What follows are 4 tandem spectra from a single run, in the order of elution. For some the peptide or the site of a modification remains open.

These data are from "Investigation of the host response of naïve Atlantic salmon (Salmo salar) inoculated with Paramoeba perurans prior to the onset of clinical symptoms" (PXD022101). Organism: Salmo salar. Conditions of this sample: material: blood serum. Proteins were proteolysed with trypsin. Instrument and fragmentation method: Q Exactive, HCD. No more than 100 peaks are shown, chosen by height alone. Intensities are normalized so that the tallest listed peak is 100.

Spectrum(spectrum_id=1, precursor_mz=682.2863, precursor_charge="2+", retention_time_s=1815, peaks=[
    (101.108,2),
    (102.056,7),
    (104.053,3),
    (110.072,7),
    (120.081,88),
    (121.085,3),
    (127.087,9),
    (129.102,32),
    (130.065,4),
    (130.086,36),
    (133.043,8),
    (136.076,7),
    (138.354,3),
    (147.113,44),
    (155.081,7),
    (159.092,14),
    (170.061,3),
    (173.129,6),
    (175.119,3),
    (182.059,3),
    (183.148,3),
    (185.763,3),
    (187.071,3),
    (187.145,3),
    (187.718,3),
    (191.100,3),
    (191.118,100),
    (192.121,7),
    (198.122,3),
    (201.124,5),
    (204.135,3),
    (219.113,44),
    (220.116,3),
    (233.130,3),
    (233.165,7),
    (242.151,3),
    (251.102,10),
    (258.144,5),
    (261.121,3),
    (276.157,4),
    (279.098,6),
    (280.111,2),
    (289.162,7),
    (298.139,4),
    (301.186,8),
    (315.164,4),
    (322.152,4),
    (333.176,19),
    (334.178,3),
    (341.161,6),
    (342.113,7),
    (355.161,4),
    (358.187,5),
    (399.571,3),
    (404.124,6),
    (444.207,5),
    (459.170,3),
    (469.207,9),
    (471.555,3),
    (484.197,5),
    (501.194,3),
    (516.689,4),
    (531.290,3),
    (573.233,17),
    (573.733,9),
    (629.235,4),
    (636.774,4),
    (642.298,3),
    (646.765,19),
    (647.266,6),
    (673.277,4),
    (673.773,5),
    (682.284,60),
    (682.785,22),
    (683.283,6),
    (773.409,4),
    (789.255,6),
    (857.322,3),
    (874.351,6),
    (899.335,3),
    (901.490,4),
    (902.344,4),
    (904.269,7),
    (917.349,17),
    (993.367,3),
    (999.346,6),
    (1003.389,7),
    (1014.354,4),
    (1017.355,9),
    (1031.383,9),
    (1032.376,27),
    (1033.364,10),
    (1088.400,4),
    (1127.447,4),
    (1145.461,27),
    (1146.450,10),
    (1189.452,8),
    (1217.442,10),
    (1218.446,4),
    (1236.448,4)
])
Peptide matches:
1) AFLDC[Carbamidomethyl]C[Carbamidomethyl]IEGEK, carrying a sodium ion in place of a proton (+21.982 Da) at an undetermined site (90%)
Peak labels:
imm K 101.108
imm E 102.056
imm F 120.081
imm F iso1 121.085
y1-H2O 129.102
y1-NH3 130.086
imm C(cam) 133.043
y1 147.113
int EG 187.071
a2 191.118
a2 iso1 192.121
b2 219.113
b2 iso1 220.116
y2-H2O 258.144
y2 276.157
y3-H2O 315.164
y3 333.176
y3 iso1 334.178
y4-H2O 444.207
b4 469.207
y8++ 516.689
y9++ 573.233
y9++ iso1 573.733
b5 629.235
y10++ 646.765
y10++ iso1 647.266
parent-H2O++ 673.277
parent-NH3++ 673.773
parent++ 682.284
parent++ iso1 682.785
parent++ iso2 683.283
b6 789.255
a7 874.351
b7 902.344
y8-H2O 1014.354
b8 1031.383
y8 1032.376
b9 1088.400
y9-H2O 1127.447
y9 1145.461
b10 1217.442
b10 iso1 1218.446

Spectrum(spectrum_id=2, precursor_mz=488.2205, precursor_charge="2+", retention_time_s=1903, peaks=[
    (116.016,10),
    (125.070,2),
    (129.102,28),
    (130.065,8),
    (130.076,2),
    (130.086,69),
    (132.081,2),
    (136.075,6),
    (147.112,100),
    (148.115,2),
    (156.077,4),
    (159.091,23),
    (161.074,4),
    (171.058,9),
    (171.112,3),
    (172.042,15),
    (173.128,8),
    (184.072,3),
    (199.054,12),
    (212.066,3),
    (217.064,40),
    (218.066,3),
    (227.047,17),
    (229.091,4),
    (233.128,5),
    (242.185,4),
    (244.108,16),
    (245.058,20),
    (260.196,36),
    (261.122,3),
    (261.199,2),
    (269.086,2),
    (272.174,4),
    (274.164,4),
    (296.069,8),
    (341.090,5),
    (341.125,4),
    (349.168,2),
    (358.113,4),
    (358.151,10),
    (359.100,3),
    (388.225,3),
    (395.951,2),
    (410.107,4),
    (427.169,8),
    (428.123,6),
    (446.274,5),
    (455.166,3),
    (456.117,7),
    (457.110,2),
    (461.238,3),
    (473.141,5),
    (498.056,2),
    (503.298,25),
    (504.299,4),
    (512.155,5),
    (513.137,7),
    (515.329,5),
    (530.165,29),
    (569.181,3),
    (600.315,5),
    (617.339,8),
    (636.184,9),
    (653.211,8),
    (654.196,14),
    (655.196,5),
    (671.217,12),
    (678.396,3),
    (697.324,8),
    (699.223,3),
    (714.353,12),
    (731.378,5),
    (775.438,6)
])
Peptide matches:
1) C[Pyro-carbamidomethyl]TNNGWIK (75%)
Peak labels:
a1 116.016
y1-H2O 129.102
y1-NH3 130.086
y1 147.112
y1 iso1 148.115
imm W 159.091
a2 217.064
a2 iso1 218.066
b2-H2O 227.047
int NN 229.091
y2-H2O 242.185
int GW 244.108
b2 245.058
y2 260.196
y2 iso1 261.199
b3-H2O 341.090
int NGW 358.151
b3 359.100
y3 446.274
b4-NH3 456.117
b4 473.141
y4 503.298
y4 iso1 504.299
b5-H2O 512.155
b5-NH3 513.137
b5 530.165
y5-NH3 600.315
y5 617.339
b6-NH3 699.223
y6-NH3 714.353
y6 731.378

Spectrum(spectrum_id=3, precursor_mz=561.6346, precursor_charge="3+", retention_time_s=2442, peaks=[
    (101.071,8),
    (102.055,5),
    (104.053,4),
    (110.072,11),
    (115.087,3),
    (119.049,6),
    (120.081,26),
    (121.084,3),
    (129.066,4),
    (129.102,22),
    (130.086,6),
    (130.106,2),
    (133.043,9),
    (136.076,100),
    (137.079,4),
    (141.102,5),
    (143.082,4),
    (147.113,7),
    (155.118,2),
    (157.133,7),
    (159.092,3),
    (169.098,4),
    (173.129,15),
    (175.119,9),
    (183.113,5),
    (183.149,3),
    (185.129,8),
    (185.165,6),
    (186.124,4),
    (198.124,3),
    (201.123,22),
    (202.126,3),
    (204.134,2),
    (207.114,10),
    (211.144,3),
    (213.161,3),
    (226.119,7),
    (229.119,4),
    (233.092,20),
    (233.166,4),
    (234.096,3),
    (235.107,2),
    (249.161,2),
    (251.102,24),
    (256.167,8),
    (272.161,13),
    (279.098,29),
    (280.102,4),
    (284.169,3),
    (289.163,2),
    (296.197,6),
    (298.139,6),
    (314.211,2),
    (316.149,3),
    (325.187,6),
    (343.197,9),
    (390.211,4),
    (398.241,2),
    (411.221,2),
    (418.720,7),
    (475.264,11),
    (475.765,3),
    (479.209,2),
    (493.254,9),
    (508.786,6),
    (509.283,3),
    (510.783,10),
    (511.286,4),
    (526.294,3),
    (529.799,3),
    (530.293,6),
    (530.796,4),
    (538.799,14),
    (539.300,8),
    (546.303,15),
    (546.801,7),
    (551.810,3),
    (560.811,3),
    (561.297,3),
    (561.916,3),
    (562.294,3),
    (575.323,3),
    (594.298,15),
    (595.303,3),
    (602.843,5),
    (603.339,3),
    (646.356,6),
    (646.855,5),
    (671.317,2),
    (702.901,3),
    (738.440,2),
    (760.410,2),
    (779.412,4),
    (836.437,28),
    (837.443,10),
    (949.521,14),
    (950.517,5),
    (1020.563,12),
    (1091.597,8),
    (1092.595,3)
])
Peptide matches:
1) YDLSLAALGK[Carbamidomethyl]TGFNR (90%)
Cleavages seen: 13 of 14; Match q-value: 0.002
Peak labels:
int AA-CO 115.087
imm F 120.081
imm F iso1 121.084
imm Y 136.076
imm Y iso1 137.079
int AA 143.082
int LA-CO 157.133
int LS-CO 173.129
y1 175.119
int LS-H2O 183.113
int LA 185.129
int LS 201.123
int LS iso1 202.126
int DL 229.119
a2 251.102
int LAA 256.167
int SLA 272.161
b2 279.098
b2 iso1 280.102
y2 289.163
int DLS-H2O 298.139
int DLS 316.149
int SLAA 343.197
y6++ 390.211
y7++ 418.720
y8++ 475.264
y8++ iso1 475.765
b4 479.209
y4 493.254
y9++ 510.783
y9++ iso1 511.286
y10++ 546.303
y10++ iso1 546.801
y5 594.298
y5 iso1 595.303
y11++ 602.843
y11++ iso1 603.339
y12++ 646.356
y12++ iso1 646.855
y13++ 702.901
y14++ 760.410
y6 779.412
y7 836.437
y7 iso1 837.443
y8 949.521
y8 iso1 950.517
y9 1020.563
y10 1091.597
y10 iso1 1092.595

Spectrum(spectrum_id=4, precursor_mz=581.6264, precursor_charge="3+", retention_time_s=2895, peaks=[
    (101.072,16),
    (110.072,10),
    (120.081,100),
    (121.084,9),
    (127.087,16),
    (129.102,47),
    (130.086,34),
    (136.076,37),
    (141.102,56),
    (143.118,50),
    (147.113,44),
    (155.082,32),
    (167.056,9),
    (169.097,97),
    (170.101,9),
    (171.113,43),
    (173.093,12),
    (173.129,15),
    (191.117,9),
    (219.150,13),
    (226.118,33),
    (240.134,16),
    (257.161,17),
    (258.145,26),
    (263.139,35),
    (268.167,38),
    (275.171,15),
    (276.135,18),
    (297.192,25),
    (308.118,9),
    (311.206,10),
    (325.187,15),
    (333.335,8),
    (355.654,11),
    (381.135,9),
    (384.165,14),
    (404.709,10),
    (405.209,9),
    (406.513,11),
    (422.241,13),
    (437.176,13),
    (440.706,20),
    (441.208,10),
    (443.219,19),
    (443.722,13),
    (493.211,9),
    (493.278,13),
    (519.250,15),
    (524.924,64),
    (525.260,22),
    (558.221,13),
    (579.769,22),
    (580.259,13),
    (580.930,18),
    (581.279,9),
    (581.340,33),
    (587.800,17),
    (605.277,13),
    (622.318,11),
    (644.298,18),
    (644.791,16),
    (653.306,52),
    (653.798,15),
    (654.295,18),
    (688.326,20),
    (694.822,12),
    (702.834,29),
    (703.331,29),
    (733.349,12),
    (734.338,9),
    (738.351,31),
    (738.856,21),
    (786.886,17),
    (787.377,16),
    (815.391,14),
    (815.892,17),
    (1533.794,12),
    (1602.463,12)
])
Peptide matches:
1) LGPAVFSADIQEAFQK with a sodium ion in place of a proton (+21.982 Da) (unlocalised) (90%)
Peak labels:
imm Q 101.072
imm F 120.081
imm F iso1 121.084
y1-H2O 129.102
y1-NH3 130.086
a2 143.118
y1 147.113
b2 171.113
int GPA 226.118
y2-H2O 257.161
y2-NH3 258.145
b3 268.167
y2 275.171
int GPAV 325.187
int AVFS 405.209
y3 422.241
y7++ 443.219
y7++ iso1 443.722
y4 493.278
y14+++ 524.924
y14+++ iso1 525.260
y10++ 579.769
y5 644.298
y11-NH3++ 644.791
y11++ 653.306
y12++ 702.834
y12++ iso1 703.331
y13++ 738.351
y13++ iso1 738.856
y14++ 786.886
y15++ 815.391
y15++ iso1 815.892